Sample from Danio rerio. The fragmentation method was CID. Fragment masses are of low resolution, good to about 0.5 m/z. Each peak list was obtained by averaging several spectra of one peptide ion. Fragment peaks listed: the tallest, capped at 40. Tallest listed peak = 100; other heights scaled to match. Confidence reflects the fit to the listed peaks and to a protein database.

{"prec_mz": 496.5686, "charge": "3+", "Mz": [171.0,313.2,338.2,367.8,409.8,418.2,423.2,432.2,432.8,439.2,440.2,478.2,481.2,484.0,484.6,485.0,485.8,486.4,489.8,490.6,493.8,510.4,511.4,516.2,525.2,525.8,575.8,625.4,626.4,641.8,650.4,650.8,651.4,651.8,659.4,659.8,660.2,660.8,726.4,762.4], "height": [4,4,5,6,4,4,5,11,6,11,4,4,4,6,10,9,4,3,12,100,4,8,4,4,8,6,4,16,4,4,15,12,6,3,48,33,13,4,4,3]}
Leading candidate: AVYHQYTDATYR
Confidence in the match: 99%
Other possibilities: none found
Mods: none; Formula: C67H94N18O21; Bonds covered: 6 of 11; Order not shown by the fragments: A1-V2, Y3-Y6, Y11-R12
Annotation: 338.2 is y2 +YR, 439.2 is y3 +T, 510.4 is y4 +A, 625.4 is y5 +D, 726.4 is y6 +T, 659.4 is y10^2, 762.4 is b6, 432.2 is b7^2 +T, 489.8 is b8^2 +D, 575.8 is b10^2 +AT, 650.4 is y10-H2O^2, 490.6 is prec-H2O^3, 440.2 is y3 isotope, 511.4 is y4 isotope, 626.4 is y5 isotope